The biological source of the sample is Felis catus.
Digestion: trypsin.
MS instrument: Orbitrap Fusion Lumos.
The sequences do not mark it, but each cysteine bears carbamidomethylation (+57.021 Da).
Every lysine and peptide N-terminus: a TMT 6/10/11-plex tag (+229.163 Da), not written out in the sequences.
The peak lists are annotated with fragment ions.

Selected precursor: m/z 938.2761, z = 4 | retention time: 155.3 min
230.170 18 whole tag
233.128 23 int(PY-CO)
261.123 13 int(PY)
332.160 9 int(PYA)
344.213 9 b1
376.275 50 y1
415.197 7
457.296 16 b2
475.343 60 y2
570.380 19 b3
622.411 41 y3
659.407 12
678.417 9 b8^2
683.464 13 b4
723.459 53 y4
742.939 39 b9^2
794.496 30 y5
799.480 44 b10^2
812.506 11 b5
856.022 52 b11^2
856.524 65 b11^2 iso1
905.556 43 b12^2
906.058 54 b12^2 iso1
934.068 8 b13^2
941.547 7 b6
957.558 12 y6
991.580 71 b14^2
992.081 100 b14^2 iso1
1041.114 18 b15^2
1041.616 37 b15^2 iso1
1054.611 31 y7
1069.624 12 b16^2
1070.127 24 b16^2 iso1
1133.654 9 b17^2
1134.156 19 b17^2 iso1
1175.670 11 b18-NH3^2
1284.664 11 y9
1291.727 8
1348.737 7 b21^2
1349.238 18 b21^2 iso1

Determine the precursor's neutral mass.
The calculation (m/z − 1.00728) × 4 returns 3749.075 Da.

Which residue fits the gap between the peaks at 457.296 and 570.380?
The peaks are 113.084 apart, matching leucine or isoleucine (L/I) with residue mass 113.084.

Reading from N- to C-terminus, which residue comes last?
Lysine (K).

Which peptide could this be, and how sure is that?
NIILEEGKEILVGDVGQTVDDPYATFVK [99%]

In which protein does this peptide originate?
ADF-H domain-containing protein (MANF, A0ABI7ZQ15), residues 90 to 117.

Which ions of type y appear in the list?
y1, y2, y3, y4, y5, y6, y7 and y9.

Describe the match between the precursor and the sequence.
Theoretical m/z 938.2760; mass error +0.1 ppm.

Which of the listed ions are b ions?
b1, b2, b3, b4, b5, b6, b8, b9, b10, b11, b12, b13, b14, b15, b16, b17 and b21.